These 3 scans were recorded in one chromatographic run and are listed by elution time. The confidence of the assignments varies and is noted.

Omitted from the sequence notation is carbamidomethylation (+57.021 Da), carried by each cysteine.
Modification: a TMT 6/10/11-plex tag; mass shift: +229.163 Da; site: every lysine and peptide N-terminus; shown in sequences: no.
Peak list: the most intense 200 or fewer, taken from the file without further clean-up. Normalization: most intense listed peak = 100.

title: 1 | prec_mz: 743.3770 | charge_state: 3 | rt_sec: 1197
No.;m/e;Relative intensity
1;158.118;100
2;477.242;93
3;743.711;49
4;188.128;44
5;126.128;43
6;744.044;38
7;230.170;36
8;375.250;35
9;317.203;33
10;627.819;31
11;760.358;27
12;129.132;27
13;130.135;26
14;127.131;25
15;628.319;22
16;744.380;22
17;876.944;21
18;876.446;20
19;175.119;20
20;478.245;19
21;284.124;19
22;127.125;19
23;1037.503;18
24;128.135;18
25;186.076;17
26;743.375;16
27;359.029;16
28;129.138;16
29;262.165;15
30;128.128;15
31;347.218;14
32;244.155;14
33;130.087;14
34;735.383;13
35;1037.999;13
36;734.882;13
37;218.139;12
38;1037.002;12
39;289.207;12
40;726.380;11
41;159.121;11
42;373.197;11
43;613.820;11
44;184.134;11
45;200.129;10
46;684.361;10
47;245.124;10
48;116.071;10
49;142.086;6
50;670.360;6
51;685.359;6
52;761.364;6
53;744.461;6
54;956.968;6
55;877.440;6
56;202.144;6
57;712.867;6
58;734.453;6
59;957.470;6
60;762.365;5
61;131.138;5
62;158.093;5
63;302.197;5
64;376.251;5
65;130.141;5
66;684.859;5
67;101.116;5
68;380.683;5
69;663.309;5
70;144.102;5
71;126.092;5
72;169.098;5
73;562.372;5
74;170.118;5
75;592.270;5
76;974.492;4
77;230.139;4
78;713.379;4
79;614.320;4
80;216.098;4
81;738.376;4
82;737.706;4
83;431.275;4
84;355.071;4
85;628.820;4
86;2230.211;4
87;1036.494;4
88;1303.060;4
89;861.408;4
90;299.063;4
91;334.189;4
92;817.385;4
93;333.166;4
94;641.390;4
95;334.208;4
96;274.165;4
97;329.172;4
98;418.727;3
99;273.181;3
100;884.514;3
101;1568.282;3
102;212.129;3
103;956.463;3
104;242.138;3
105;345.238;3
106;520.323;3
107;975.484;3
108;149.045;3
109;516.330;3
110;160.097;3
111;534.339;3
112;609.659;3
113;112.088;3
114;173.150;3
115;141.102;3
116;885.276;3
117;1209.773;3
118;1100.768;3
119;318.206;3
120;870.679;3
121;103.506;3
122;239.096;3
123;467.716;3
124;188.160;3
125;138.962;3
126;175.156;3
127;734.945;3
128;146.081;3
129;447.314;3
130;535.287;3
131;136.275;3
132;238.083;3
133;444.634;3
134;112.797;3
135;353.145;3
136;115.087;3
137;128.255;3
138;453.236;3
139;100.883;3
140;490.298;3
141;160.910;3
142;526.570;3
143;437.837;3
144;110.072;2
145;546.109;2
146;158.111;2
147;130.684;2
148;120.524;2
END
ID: SPPREGSQGELTPAN[+0.9840]SQSR, probability 0.99
Peak annotations: 477.242 -> y4, 126.128 -> reporter ion, 230.170 -> cleaved tag, 317.203 -> b1, 627.819 -> b10^2, 760.358 -> y7, 129.132 -> reporter ion, 130.135 -> reporter ion, 127.131 -> reporter ion, 628.319 -> b10^2 isotope, 876.944 -> b15^2 isotope, 876.446 -> b15^2, 175.119 -> y1, 478.245 -> y4 isotope, 284.124 -> internal PAN[+0.9840], 127.125 -> reporter ion, 128.135 -> reporter ion, 743.375 -> prec^3, 129.138 -> reporter ion, 128.128 -> reporter ion, 735.383 -> b12^2 isotope, 734.882 -> b12^2, 289.207 -> a1, 684.361 -> b11^2, 245.124 -> y2-NH3, 685.359 -> b11^2 2nd isotope, 761.364 -> y7 isotope, 956.968 -> y18^2 isotope, 877.440 -> b15^2 2nd isotope, 957.470 -> y18^2 2nd isotope, 762.365 -> y7 2nd isotope, 131.138 -> reporter ion, 158.093 -> y1-NH3, 130.141 -> reporter ion, 684.859 -> b11^2 isotope, 380.683 -> y7^2, 663.309 -> y6, 592.270 -> y5, 974.492 -> y9, 737.706 -> prec-NH3^3, 628.820 -> b10^2 2nd isotope, 861.408 -> y8, 334.208 -> b4^2, 418.727 -> b6-NH3^2, 956.463 -> y18^2, 112.088 -> immonium R-NH3, 318.206 -> b1 isotope

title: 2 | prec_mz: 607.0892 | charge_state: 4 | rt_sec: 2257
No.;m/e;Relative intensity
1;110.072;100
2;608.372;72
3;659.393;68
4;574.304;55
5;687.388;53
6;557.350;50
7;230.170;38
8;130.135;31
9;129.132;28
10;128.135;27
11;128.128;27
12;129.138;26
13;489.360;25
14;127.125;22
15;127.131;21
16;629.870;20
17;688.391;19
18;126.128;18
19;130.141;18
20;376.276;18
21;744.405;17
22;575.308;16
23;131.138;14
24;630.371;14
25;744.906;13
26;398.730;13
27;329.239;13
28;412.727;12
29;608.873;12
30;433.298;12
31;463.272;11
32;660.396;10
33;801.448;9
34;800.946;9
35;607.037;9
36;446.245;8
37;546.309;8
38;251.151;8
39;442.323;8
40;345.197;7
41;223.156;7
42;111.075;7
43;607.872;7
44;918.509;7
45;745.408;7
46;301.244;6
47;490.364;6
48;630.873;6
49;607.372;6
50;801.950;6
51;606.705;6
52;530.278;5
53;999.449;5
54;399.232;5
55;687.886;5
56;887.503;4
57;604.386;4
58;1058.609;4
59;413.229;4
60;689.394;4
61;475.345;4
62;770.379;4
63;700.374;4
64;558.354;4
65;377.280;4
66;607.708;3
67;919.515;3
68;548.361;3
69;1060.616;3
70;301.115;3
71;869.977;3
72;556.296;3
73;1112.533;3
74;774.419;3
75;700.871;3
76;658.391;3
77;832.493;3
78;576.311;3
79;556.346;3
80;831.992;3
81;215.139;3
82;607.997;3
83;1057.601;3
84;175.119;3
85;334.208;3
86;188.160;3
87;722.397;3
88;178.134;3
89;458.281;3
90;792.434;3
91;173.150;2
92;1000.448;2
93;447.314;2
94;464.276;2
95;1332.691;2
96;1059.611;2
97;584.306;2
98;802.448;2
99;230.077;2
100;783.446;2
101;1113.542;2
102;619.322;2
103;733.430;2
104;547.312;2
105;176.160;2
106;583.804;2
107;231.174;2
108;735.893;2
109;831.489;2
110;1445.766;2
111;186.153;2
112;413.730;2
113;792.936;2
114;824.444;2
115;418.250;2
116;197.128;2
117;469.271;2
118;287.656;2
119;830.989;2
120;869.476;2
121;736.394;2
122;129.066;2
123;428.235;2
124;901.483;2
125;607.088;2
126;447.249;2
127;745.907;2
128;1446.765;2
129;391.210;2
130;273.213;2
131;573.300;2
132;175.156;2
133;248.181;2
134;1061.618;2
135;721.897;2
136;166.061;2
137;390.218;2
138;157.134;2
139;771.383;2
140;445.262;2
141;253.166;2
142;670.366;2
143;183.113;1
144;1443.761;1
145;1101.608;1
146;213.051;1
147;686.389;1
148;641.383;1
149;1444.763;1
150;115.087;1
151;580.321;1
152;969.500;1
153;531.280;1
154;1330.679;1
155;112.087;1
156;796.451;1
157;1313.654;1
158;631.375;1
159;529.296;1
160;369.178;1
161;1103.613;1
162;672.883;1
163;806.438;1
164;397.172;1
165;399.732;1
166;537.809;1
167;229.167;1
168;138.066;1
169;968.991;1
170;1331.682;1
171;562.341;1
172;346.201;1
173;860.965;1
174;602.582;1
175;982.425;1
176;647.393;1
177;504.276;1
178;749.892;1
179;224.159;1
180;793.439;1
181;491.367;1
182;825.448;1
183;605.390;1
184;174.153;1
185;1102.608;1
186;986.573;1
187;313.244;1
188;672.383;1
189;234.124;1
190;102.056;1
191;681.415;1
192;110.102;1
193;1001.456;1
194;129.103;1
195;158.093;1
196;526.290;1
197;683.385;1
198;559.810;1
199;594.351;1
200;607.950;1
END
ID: unidentified

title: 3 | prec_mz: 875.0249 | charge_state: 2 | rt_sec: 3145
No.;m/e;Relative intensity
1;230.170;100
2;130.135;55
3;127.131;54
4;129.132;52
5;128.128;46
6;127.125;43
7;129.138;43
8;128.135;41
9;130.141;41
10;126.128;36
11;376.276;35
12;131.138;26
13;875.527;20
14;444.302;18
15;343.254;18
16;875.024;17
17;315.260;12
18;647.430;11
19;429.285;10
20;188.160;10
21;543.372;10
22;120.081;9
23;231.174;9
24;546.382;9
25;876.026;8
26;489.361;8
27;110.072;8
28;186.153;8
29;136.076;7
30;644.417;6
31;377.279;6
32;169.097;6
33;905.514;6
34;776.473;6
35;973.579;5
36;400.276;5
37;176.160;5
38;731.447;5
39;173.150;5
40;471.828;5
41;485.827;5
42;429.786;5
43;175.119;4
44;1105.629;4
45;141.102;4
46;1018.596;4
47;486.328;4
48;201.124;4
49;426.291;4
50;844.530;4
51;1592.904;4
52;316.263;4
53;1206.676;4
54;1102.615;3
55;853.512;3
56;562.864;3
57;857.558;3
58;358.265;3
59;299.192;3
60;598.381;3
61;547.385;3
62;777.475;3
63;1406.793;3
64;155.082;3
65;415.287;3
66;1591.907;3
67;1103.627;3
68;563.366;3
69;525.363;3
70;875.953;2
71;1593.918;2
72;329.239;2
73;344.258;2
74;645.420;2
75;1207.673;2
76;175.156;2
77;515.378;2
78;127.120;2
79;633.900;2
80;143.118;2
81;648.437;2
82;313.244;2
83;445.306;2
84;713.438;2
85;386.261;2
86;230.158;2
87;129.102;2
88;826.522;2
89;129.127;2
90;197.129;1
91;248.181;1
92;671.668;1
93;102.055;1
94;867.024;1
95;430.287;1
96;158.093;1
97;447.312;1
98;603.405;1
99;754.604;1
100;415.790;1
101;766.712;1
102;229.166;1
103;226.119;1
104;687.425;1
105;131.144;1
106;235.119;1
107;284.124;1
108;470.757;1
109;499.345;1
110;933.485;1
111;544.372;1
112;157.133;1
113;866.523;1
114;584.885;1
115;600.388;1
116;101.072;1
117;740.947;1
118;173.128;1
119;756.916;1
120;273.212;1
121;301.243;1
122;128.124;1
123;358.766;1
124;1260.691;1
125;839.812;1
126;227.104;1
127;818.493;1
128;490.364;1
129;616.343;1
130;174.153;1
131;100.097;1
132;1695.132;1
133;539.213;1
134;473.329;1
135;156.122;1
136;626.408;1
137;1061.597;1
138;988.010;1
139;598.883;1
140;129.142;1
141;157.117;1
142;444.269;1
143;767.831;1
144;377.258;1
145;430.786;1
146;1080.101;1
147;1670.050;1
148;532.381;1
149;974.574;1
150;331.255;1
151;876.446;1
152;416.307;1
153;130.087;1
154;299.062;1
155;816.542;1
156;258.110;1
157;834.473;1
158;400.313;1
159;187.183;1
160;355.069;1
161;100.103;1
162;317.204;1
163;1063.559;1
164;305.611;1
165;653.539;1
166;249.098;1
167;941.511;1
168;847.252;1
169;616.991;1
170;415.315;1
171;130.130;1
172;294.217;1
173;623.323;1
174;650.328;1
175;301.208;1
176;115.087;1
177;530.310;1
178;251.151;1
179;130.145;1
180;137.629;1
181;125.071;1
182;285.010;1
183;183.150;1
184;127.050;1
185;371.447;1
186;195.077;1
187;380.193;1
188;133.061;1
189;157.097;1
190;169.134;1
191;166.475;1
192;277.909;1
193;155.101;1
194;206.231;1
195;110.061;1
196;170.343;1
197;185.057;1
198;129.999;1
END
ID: LTVTSLQ[+0.9840]ETGLK, probability 0.99
Peak annotations: 230.170 -> cleaved tag, 130.135 -> reporter ion, 127.131 -> reporter ion, 129.132 -> reporter ion, 128.128 -> reporter ion, 127.125 -> reporter ion, 129.138 -> reporter ion, 128.135 -> reporter ion, 130.141 -> reporter ion, 126.128 -> reporter ion, 376.276 -> y1, 131.138 -> reporter ion, 875.527 -> prec^2 isotope, 444.302 -> b2, 343.254 -> b1, 875.024 -> prec^2, 315.260 -> a1, 647.430 -> y4, 543.372 -> b3, 231.174 -> cleaved tag isotope, 546.382 -> y3, 876.026 -> prec^2 2nd isotope, 489.361 -> y2, 644.417 -> b4, 377.279 -> y1 isotope, 905.514 -> y6, 776.473 -> y5, 973.579 -> b7, 731.447 -> b5, 1105.629 -> y8, 1018.596 -> y7, 426.291 -> b2-H2O, 844.530 -> b6, 316.263 -> a1 isotope, 1206.676 -> y9, 1102.615 -> b8, 358.265 -> y1-H2O, 547.385 -> y3 isotope, 777.475 -> y5 isotope, 1406.793 -> y11, 1103.627 -> b8 isotope, 525.363 -> b3-H2O, 344.258 -> b1 isotope, 645.420 -> b4 isotope, 1207.673 -> y9 isotope, 515.378 -> a3, 127.120 -> reporter ion, 648.437 -> y4 isotope, 445.306 -> b2 isotope, 713.438 -> b5-H2O, 826.522 -> b6-H2O, 129.127 -> reporter ion, 102.055 -> immonium E, 131.144 -> reporter ion, 544.372 -> b3 isotope, 128.124 -> reporter ion, 1260.691 -> b10, 490.364 -> y2 isotope, 626.408 -> b4-H2O, 129.142 -> reporter ion, 974.574 -> b7 isotope, 416.307 -> a2, 816.542 -> a6, 130.130 -> reporter ion, 130.145 -> reporter ion

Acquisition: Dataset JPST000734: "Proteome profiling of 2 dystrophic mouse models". Biological source: Mus musculus. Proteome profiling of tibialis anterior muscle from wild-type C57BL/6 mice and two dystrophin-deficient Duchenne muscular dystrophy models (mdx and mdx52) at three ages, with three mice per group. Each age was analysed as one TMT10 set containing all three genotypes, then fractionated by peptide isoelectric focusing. The sample: strain: C57BL/6 background; material: tibialis anterior muscle; health: mixed: healthy and Duchenne muscular dystrophy models; time: 16 weeks of age; multiplexed genotypes: wild type, mdx, mdx52 (3 mice each); fraction: IEF fraction 55. The protein sample was treated with trypsin for digestion. Peptides were fragmented with HCD and the spectra were recorded on Q Exactive.